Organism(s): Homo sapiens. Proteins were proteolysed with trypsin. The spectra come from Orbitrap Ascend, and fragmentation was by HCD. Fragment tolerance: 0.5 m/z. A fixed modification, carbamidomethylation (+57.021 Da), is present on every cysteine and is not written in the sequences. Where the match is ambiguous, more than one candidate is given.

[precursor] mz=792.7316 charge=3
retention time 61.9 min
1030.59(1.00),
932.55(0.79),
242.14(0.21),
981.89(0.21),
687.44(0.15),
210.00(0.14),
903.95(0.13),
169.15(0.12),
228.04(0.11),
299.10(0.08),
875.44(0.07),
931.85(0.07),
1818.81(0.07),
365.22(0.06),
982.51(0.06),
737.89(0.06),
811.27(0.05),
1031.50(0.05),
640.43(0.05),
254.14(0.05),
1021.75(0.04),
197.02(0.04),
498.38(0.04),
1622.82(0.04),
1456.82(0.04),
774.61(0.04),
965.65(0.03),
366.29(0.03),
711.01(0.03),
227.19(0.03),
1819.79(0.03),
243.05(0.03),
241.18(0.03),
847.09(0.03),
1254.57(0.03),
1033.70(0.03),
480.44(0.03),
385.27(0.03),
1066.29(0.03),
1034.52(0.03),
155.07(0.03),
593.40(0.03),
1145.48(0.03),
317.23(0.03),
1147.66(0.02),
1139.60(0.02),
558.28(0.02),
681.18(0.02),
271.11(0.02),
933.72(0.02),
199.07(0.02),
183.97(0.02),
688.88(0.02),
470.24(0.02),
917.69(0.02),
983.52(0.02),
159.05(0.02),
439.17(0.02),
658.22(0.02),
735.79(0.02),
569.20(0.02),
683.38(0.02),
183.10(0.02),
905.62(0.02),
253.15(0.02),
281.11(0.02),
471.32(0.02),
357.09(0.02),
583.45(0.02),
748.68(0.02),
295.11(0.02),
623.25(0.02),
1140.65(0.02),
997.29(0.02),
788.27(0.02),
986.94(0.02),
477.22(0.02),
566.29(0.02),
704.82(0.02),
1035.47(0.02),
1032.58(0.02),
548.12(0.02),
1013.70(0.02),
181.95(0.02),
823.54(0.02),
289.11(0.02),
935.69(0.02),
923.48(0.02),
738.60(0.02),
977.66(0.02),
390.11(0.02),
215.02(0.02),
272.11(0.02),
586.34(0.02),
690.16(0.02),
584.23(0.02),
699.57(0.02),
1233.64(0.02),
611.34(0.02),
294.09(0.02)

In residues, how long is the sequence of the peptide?
Residues: 23.

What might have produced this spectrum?
* GSTAPVGGGAFPTIVER[+10.0083]EPWDGR[+10.0083]	0.99

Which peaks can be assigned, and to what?
242.14 (y2), 640.43 (y5), 385.27 (y6++), 737.89 (y12++), 847.09 (y14++), 875.44 (y15++), 903.95 (y16++), 932.55 (y17++), 981.89 (y18++), 1030.59 (y19++), 687.44 (y19+++), 1066.29 (y20++), 317.23 (b4), 1145.48 (y9-H2O), 228.04 (b3-H2O), 299.10 (b4-H2O), 159.05 (imm(W))

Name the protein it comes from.
Protein disulfide-isomerase A6 (PDIA6, Q15084), residues 393 to 415.